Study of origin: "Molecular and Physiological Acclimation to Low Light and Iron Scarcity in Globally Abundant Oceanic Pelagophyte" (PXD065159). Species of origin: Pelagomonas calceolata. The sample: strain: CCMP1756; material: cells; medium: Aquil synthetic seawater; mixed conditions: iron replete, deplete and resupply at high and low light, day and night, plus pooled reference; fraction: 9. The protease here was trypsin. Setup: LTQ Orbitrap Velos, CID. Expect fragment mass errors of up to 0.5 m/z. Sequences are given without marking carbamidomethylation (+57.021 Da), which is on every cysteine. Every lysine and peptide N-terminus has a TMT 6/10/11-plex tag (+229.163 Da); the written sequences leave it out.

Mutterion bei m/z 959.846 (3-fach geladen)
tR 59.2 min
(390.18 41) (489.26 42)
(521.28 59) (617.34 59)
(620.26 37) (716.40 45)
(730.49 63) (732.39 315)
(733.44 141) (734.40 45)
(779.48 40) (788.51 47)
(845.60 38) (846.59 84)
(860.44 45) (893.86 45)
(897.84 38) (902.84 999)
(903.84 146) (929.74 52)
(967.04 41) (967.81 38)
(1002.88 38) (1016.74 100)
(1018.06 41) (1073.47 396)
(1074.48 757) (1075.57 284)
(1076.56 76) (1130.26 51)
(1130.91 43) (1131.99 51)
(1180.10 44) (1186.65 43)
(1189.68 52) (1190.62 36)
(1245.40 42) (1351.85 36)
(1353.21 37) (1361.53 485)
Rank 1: CVQDAGVDKGSIDEVILVGGMTR
Estimated confidence: high
Modifications: only the fixed ones; Molecular formula: C116[13C]8H211N31[15N]2O40S2; Cleavages seen: 11 of 22; Protein: Chaperone DnaK (PECAL_4P13820, A0A8J2SSY5); Residues: 346-368; Organism: Pelagomonas calceolata; Residues whose order the peaks leave open: C1-V2, A5-G6, V7-S11, D13-E14, G19-R23
Assignments:
489.26  b2
521.28  y5
617.34  b3
620.26  y6
732.39  b4
733.44  y7
734.40  y7 iso1
779.48  b11-H2O(2+)
788.51  b11(2+)
846.59  y8
860.44  b6
902.84  y15(2+) or b13(2+)
967.04  b14(2+)
1016.74  b15(2+)
1073.47  y19(2+) or b16(2+)
1074.48  b8 or y10
1189.68  y11
1190.62  y11 iso1